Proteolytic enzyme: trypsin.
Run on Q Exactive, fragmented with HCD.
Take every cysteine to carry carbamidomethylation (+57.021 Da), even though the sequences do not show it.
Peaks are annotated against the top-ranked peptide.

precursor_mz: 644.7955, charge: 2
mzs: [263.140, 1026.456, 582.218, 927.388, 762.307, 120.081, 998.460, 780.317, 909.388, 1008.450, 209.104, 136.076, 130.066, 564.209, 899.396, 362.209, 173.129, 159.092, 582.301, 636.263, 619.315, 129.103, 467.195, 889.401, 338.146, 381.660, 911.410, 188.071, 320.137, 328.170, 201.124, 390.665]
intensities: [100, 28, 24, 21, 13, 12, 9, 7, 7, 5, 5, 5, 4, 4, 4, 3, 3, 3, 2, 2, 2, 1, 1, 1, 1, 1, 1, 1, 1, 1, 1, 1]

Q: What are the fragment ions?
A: 263.140 is y2 +PF; 362.209 is y3 +V; 209.104 is b2 +HA; 338.146 is b3 +E; 467.195 is b4 +E; 582.218 is b5 +D; 780.317 is b7 +PT; 390.665 is b7(2+); 927.388 is b8 +F; 1026.456 is b9 +V; 320.137 is b3-H2O; 564.209 is b5-H2O; 762.307 is b7-H2O; 381.660 is b7-H2O(2+); 1008.450 is b9-H2O; 899.396 is a8; 998.460 is a9; 120.081 is immonium F

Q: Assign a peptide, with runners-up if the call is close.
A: HAEEDPTFVPF
Conf.: near certain